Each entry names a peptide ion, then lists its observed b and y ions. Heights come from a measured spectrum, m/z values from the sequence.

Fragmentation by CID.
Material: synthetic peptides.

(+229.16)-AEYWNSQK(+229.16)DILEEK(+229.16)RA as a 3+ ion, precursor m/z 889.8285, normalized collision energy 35
301.207 50 b1
302.211 70 y3^2
366.732 50 y4^2
430.250 170 b2
431.253 40 y5^2
487.795 30 y6^2
544.337 559 y7^2
593.313 130 b3
601.851 40 y8^2
603.414 230 y3
732.457 150 y4
733.396 130 b8^2
779.393 100 b4
780.480 110 y9^2
790.909 999 b9^2
844.509 80 y10^2
847.451 70 b10^2
861.499 90 y5
893.435 70 b5
903.993 140 b11^2
945.046 80 y12^2
968.514 160 b12^2
974.583 100 y6
980.468 30 b6
1033.036 300 b13^2
1038.086 110 y13^2
1087.667 350 y7
1108.526 50 b7
1119.618 390 y14^2
1184.139 260 y15^2
1202.694 120 y8
1211.665 140 b14^2
1465.784 20 b8
1559.952 20 y9
1580.811 210 b9
1936.022 20 b12

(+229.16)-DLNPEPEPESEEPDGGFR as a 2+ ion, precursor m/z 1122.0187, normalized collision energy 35
345.197 110 b1
379.209 10 y3
436.230 899 y4
458.281 260 b2
551.257 30 y5
572.324 999 b3
648.310 460 y6
669.377 50 b4
674.786 10 y12^2
723.313 90 y13^2
777.353 130 y7
798.419 639 b5
836.360 50 y15^2
895.472 20 b6
906.395 30 y8
949.924 30 y17^2
993.427 310 y9
1024.515 599 b7
1219.523 719 y11
1250.610 140 b9
1337.642 20 b10
1348.565 10 y12
1445.618 719 y13
1466.685 190 b11
1595.727 450 b12
1671.713 669 y15
1785.756 30 y16
1807.807 679 b14
1864.829 60 b15
1898.840 80 y17
1921.850 20 b16

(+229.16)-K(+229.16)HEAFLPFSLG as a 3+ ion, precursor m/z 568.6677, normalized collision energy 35
189.123 28 y2
276.155 14 y3
427.268 14 b3^2
520.277 127 y5
536.321 42 b5^2
559.287 56 y10^2
592.863 563 b6^2
714.924 506 b8^2
758.440 999 b9^2

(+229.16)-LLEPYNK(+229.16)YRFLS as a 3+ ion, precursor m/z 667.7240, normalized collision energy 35
343.254 90 b1
456.338 110 b2
521.816 10 y6^2
522.303 20 y4
578.837 20 y7^2
585.381 579 b3
660.369 10 y8^2
682.434 20 b4
685.367 30 y5
708.896 999 y9^2
740.434 80 b8^2
773.417 70 y10^2
818.485 10 b9^2
829.959 230 y11^2
845.497 30 b5
892.019 30 b10^2
948.561 10 b11^2
959.540 10 b6
1416.784 20 y9

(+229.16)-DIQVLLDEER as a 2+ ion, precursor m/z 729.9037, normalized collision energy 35
304.162 450 y2
345.197 320 b1
433.204 719 y3
458.281 140 b2
548.231 90 y4
586.340 310 b3
661.315 110 y5
685.408 410 b4
774.399 160 y6
798.492 420 b5
873.468 140 y7
911.576 300 b6
1001.526 210 y8
1026.603 999 b7
1114.610 300 y9
1155.646 480 b8
1284.688 180 b9

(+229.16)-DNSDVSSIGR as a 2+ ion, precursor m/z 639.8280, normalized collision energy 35
232.140 10 y2
345.224 150 y3
432.257 20 y4
459.240 50 b2
519.289 60 y5
546.272 40 b3
618.357 999 y6
661.299 919 b4
733.384 40 y7
760.367 120 b5
820.416 60 y8
847.399 70 b6
934.459 310 y9
1047.516 60 b8
1104.537 130 b9

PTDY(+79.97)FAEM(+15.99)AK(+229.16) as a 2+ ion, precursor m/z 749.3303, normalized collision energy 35
314.135 50 b3
376.276 659 y1
447.313 460 y2
471.252 50 y6^2
557.164 190 b4
592.767 90 y7^2
594.348 370 y3
650.280 120 y8^2
700.804 999 y9^2
704.233 310 b5
723.391 480 y4
775.270 130 b6
794.428 300 y5
904.312 160 b7
941.496 180 y6
1051.348 140 b8
1122.385 220 b9
1184.526 70 y7
1299.553 40 y8

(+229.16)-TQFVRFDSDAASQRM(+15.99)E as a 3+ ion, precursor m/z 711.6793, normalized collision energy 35
562.309 599 b7^2
563.227 50 y10^2
606.345 50 b3
663.338 999 b9^2
734.375 100 b11^2
808.362 200 y7
1010.421 100 y9

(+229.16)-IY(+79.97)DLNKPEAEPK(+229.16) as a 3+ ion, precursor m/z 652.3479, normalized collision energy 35
237.168 10 y2^2
301.689 10 y3^2
343.254 30 b1
376.276 210 y1
401.729 30 y5^2
450.255 999 y6^2
473.328 939 y2
514.303 320 y7^2
528.770 899 b6^2
571.324 360 y8^2
577.296 110 b7^2
586.284 70 b2
602.371 220 y3
627.866 160 y9^2
641.818 310 b8^2
673.408 150 y4
677.336 230 b9^2
685.380 120 y10^2
701.311 80 b3
741.858 759 b10^2
790.384 40 b11^2
802.451 40 y5
806.895 100 y11^2
814.395 10 b4
899.504 779 y6
928.438 10 b5
1027.599 10 y7
1056.533 390 b6

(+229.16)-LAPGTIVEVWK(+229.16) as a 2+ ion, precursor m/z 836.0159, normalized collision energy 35
343.254 340 b1
376.276 150 y1
414.291 589 b2
511.344 10 b3
562.355 370 y2
568.366 30 b4
661.423 260 y3
664.892 60 y10^2
669.413 100 b5
782.497 140 b6
790.466 190 y4
881.566 100 b7
889.534 200 y5
1002.619 90 y6
1010.608 210 b8
1103.666 50 y7
1109.677 180 b9
1160.688 70 y8
1257.740 999 y9
1295.756 60 b10
1328.778 260 y10

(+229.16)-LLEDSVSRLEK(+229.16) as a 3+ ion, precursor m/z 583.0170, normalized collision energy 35
343.254 60 b1
376.276 100 y1
431.271 20 y5^2
456.338 50 b2
480.806 20 y6^2
505.318 100 y2
524.322 999 y7^2
565.324 110 b8^2
618.402 120 y3
646.356 30 y9^2
686.388 70 b10^2
700.408 549 b4
702.898 160 y10^2
787.440 120 b5
886.508 50 b6
973.540 10 b7

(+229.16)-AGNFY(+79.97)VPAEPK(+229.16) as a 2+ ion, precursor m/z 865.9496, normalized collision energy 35
301.207 40 b1
358.229 30 b2
376.276 100 y1
472.272 100 b3
473.328 999 y2
602.371 130 y3
619.340 100 b4
673.408 20 y4
687.339 10 y9^2
770.461 420 y5
869.529 30 y6
961.438 380 b6
1058.491 10 b7
1112.559 60 y7
1129.528 170 b8
1258.571 539 b9
1259.627 589 y8
1373.670 20 y9
1430.692 20 y10

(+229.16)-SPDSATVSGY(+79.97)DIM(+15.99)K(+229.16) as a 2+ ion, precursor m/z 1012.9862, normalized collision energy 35
317.202 160 b1
376.276 160 y1
414.255 50 b2
523.311 70 y2
529.282 999 b3
616.314 110 b4
619.290 20 y8^2
636.395 340 y3
669.814 40 y9^2
687.351 210 b5
705.333 20 y10^2
751.422 60 y4
788.399 170 b6
806.362 20 y12^2
854.889 60 y13^2
887.467 440 b7
974.499 490 b8
994.452 10 y5
1031.521 20 b9
1051.473 110 y6
1138.505 430 y7
1237.574 100 y8
1274.550 90 b10
1338.621 120 y9
1389.577 300 b11
1409.658 30 y10
1496.691 380 y11
1502.661 70 b12
1611.718 40 y12
1649.697 50 b13
1708.770 140 y13